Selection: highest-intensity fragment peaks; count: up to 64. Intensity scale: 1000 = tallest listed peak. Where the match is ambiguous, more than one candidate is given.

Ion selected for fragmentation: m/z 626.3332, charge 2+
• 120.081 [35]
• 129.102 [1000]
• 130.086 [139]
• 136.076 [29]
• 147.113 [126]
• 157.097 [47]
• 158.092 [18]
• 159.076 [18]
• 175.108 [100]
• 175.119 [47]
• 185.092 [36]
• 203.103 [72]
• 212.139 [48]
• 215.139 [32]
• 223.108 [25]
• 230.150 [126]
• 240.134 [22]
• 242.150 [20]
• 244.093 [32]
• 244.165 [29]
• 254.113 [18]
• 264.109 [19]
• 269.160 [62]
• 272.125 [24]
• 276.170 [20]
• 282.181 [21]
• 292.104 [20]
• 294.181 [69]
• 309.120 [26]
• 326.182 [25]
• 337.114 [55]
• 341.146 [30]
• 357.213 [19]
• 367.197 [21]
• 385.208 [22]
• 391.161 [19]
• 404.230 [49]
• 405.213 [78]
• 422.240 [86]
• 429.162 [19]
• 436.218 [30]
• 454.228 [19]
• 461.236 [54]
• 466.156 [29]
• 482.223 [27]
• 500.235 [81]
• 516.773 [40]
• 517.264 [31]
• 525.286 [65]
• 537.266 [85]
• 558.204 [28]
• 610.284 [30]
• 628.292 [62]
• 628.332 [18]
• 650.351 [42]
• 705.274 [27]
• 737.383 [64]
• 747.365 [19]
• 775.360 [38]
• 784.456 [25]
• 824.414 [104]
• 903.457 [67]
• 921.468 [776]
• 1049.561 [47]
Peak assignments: Imm-F at 120.081, y1-H2O at 129.102, y1-NH3 at 130.086, y1 at 147.113, a2 at 175.108, b2-H2O at 185.092, b2 at 203.103, int(TK-H2O) at 212.139, int(TK) at 230.150, int(DQ) at 244.093, int(PSS-H2O) at 254.113, int(PSS) at 272.125, y2-H2O at 276.170, y2 at 294.181, int(PSSL) at 385.208, int(DQF) at 391.161, y3-H2O at 404.230, y3-NH3 at 405.213, y3 at 422.240, y8^2 at 461.236, int(PSSLD) at 500.235, y9-NH3^2 at 516.773, y9^2 at 525.286, y4 at 537.266, int(PSSLDQ) at 628.292, y5 at 650.351, y6 at 737.383, y7 at 824.414, y8-H2O at 903.457, y8 at 921.468, y9 at 1049.561
Possible sequences:
1) TTKPSSLDQFK (prob. 0.99)
Mods: none | Elemental formula: C55H90N14O19 | Calculated monoisotopic mass: 1250.6507 Da | Mass error: +0.9 ppm | Share of listed intensity explained: 80% | Backbone bonds with an ion: 9 of 10 | Taxon: Homo sapiens | Observed mass: 1250.652 Da

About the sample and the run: Origin (species): Homo sapiens. Fragmentation type: HCD.